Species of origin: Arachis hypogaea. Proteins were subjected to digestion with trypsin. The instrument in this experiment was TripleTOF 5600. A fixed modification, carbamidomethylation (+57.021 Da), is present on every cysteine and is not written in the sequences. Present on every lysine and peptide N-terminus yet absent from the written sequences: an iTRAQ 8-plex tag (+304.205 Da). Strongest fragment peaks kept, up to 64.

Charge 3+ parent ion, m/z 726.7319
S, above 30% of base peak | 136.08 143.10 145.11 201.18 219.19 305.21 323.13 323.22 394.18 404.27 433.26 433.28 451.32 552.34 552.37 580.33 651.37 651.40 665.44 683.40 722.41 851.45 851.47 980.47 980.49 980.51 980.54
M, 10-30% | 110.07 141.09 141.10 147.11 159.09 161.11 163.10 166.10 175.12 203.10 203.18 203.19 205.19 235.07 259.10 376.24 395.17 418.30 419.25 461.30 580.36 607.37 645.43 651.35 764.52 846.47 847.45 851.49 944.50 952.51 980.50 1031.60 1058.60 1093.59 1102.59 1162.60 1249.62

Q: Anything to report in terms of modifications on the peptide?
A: Yes - oxidation on M10.

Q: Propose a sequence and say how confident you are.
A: QFAAEEISSM[+15.9949]VLTK (0.99)

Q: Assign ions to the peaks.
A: y_1 (451.32), y_2 (552.37), y_3 (665.44), y_4 (764.52), b_1 (433.28), b_2 (580.33), b_3 (651.37), b_4 (722.41), b_5 (851.47), b_6 (980.50), b_7 (1093.59), b_8-H2O (1162.60), b_9-H2O (1249.62), a_2 (552.34), a_6 (952.51), tag ion (305.21)